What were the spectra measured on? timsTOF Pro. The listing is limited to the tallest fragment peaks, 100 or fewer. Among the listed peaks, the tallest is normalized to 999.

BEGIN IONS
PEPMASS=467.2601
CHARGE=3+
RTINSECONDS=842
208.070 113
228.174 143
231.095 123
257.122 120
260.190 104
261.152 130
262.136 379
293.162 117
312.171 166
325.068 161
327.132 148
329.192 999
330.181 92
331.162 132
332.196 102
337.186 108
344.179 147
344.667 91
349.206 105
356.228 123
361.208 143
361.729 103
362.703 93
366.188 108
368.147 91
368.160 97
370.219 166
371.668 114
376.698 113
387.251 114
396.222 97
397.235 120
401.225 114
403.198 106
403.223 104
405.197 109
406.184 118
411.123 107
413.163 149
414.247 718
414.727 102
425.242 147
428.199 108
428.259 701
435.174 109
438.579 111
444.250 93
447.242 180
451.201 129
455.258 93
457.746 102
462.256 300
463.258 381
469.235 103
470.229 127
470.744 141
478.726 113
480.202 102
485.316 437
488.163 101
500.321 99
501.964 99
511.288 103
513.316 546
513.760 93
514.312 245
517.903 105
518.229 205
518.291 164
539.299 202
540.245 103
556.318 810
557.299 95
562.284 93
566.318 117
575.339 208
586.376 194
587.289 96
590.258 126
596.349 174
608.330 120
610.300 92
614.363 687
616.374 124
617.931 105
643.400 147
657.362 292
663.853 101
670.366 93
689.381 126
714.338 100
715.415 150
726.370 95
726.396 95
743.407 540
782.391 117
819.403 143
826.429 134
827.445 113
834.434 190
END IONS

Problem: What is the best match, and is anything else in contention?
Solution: RGVTVTETQVPGR
Confidence: very strong, 99%
Alternatives: nothing close

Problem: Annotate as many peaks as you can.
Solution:
- y3-NH3+, 312.17
- y3+, 329.19
- y11+++, 396.22
- b4+, 414.25
- y4+, 428.26
- a5+, 485.32
- b5+, 513.32
- y5-NH3+, 539.30
- y5+, 556.32
- b6-H2O+, 596.35
- b6+, 614.36
- y6+, 657.36
- b7-NH3+, 726.37
- b7+, 743.41
- b8-H2O+, 826.43